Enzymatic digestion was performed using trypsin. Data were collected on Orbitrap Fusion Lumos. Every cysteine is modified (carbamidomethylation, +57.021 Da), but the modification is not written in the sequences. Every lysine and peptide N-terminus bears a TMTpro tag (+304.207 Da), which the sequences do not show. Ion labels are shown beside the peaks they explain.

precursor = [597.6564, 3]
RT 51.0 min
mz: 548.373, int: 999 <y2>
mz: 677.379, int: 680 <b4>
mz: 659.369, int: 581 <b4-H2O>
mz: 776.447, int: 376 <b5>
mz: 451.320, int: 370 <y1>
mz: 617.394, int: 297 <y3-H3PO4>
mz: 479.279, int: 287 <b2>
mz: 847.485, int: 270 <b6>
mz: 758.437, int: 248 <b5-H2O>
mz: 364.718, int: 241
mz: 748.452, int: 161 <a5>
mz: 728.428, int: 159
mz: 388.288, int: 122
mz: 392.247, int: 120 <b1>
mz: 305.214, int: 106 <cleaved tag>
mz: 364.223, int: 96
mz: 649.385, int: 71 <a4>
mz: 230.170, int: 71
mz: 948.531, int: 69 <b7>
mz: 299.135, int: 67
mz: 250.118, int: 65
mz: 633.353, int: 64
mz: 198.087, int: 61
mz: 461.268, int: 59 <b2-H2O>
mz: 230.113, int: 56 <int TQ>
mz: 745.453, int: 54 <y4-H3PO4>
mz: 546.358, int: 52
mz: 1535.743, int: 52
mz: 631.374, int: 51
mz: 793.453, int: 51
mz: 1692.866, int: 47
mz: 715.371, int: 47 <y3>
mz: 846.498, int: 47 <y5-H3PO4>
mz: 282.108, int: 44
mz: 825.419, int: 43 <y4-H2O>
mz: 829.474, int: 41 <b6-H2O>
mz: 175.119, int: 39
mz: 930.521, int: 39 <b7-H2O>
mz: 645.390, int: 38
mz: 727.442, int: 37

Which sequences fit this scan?
SSPTVATQS(+79.97)PK
Posterior probability: 0.99
Could also be: nothing close

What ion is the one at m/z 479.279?
The ion b2 gives the peak at m/z 479.279; it corresponds to the first 2 residues (SS), charge 1+.

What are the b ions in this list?
b1, b2, b4, b5, b6 and b7.

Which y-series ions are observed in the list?
y1, y2 and y3.

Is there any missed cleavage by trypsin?
It has none.